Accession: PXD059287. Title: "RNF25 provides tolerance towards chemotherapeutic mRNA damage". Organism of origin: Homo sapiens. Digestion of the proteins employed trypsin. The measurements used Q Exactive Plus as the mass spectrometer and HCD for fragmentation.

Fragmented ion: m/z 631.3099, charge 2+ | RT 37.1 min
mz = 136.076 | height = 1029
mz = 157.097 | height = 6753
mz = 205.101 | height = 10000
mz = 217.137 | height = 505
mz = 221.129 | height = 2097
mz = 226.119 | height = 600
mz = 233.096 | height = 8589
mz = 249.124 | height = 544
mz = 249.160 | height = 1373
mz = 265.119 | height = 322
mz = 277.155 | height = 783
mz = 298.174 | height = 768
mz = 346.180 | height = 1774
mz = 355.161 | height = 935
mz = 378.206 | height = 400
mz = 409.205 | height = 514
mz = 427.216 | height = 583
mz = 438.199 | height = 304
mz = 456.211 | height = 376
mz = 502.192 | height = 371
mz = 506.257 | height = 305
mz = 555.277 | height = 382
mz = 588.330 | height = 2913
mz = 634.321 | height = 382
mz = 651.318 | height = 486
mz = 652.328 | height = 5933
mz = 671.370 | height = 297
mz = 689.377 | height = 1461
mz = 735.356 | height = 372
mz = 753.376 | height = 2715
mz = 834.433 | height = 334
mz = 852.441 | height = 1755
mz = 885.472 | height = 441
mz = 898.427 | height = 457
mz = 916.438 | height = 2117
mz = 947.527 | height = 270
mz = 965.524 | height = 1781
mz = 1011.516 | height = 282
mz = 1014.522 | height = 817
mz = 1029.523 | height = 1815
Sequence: TMLYTPQEM[Oxidation]K[Label:2H(4)] [0.99]
Modifications: oxidation on M9 and a SILAC label on K10 | Molecular formula: C54H84[2H]4N12O18S2 | Share of listed intensity explained: 79% | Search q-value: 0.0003 | Protein match: RuvB-like 1 (RUVBL1, Q9Y265) | Protein positions: 363-372 | Taxon: Homo sapiens | Neutral mass: 1260.605 Da | Stretches of unproven order: T1-M2, M9-K10
Annotated peaks:
mz = 136.076 | height = 1029 | ion = Y immonium
mz = 157.097 | height = 6753 | ion = ?
mz = 205.101 | height = 10000 | ion = a2
mz = 217.137 | height = 505 | ion = ?
mz = 221.129 | height = 2097 | ion = ?
mz = 226.119 | height = 600 | ion = internal PQ
mz = 233.096 | height = 8589 | ion = b2
mz = 249.124 | height = 544 | ion = ?
mz = 249.160 | height = 1373 | ion = internal LY-CO
mz = 265.119 | height = 322 | ion = internal YT
mz = 277.155 | height = 783 | ion = internal LY
mz = 298.174 | height = 768 | ion = y2
mz = 346.180 | height = 1774 | ion = b3
mz = 355.161 | height = 935 | ion = internal PQE
mz = 378.206 | height = 400 | ion = internal LYT
mz = 409.205 | height = 514 | ion = y3-H2O
mz = 427.216 | height = 583 | ion = y3
mz = 438.199 | height = 304 | ion = ?
mz = 456.211 | height = 376 | ion = internal TPQE
mz = 502.192 | height = 371 | ion = ?
mz = 506.257 | height = 305 | ion = y8-H2O²⁺
mz = 555.277 | height = 382 | ion = y4
mz = 588.330 | height = 2913 | ion = y5-CH4SO
mz = 634.321 | height = 382 | ion = y5-H2O
mz = 651.318 | height = 486 | ion = ?
mz = 652.328 | height = 5933 | ion = y5
mz = 671.370 | height = 297 | ion = ?
mz = 689.377 | height = 1461 | ion = y6-CH4SO
mz = 735.356 | height = 372 | ion = ?
mz = 753.376 | height = 2715 | ion = y6
mz = 834.433 | height = 334 | ion = ?
mz = 852.441 | height = 1755 | ion = y7-CH4SO
mz = 885.472 | height = 441 | ion = ?
mz = 898.427 | height = 457 | ion = y7-H2O
mz = 916.438 | height = 2117 | ion = y7
mz = 947.527 | height = 270 | ion = ?
mz = 965.524 | height = 1781 | ion = y8-CH4SO
mz = 1011.516 | height = 282 | ion = y8-H2O
mz = 1014.522 | height = 817 | ion = ?
mz = 1029.523 | height = 1815 | ion = y8